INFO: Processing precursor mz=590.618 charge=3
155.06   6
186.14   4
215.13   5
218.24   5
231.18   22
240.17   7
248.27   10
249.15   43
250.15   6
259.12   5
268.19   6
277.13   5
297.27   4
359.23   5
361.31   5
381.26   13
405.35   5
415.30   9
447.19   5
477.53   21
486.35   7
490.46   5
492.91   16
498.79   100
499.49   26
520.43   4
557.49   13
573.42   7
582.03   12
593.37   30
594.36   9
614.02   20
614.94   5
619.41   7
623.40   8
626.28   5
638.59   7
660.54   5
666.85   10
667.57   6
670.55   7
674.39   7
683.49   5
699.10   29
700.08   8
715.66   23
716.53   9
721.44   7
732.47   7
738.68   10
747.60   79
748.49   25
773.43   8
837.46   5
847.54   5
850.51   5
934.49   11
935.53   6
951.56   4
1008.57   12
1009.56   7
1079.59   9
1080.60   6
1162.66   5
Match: EFPGIM[+15.9949]AGTEKPDYAK (confidence 99%)
Molecular formula: C79H120N18O26S
Bonds covered: 12 of 15
Measured neutral mass: 1768.832 Da
Stretches of unproven order: E1-F2, P12-D13, A15-K16
Fragment matches:
155.06   6 (n/a)
186.14   4 (n/a)
215.13   5 (n/a)
218.24   5 (y2)
231.18   22 (n/a)
240.17   7 (n/a)
248.27   10 (n/a)
249.15   43 (a2)
250.15   6 (n/a)
259.12   5 (b2-18)
268.19   6 (n/a)
277.13   5 (b2)
297.27   4 (y5(2+))
359.23   5 (n/a)
361.31   5 (n/a)
381.26   13 (y3)
405.35   5 (n/a)
415.30   9 (n/a)
447.19   5 (n/a)
477.53   21 (n/a)
486.35   7 (n/a)
490.46   5 (n/a)
492.91   16 (n/a)
498.79   100 (y14(3+))
499.49   26 (n/a)
520.43   4 (n/a)
557.49   13 (n/a)
573.42   7 (n/a)
582.03   12 (n/a)
593.37   30 (y5)
594.36   9 (y5 isotope)
614.02   20 (y11(2+))
614.94   5 (n/a)
619.41   7 (n/a)
623.40   8 (n/a)
626.28   5 (n/a)
638.59   7 (n/a)
660.54   5 (n/a)
666.85   10 (n/a)
667.57   6 (n/a)
670.55   7 (y12(2+))
674.39   7 (n/a)
683.49   5 (n/a)
699.10   29 (y13(2+))
700.08   8 (n/a)
715.66   23 (n/a)
716.53   9 (n/a)
721.44   7 (y6)
732.47   7 (n/a)
738.68   10 (y14-18(2+))
747.60   79 (y14(2+))
748.49   25 (n/a)
773.43   8 (n/a)
837.46   5 (n/a)
847.54   5 (n/a)
850.51   5 (y7)
934.49   11 (y8-17)
935.53   6 (y8-17 isotope)
951.56   4 (y8)
1008.57   12 (y9)
1009.56   7 (y9 isotope)
1079.59   9 (y10)
1080.60   6 (y10 isotope)
1162.66   5 (n/a)

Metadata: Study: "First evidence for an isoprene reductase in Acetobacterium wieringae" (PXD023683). Sample details: organism: enrichment culture (Acetobacterium wieringae and Comamonas sp.); material: cells; medium: H2/bicarbonate minimal medium; treatment: no isoprene; time: 10 days. Proteins were digested with trypsin. Peptides were fragmented with HCD and the spectra were recorded on Orbitrap Fusion Lumos. Fragments were measured at unit resolution, so match them within 0.5 m/z.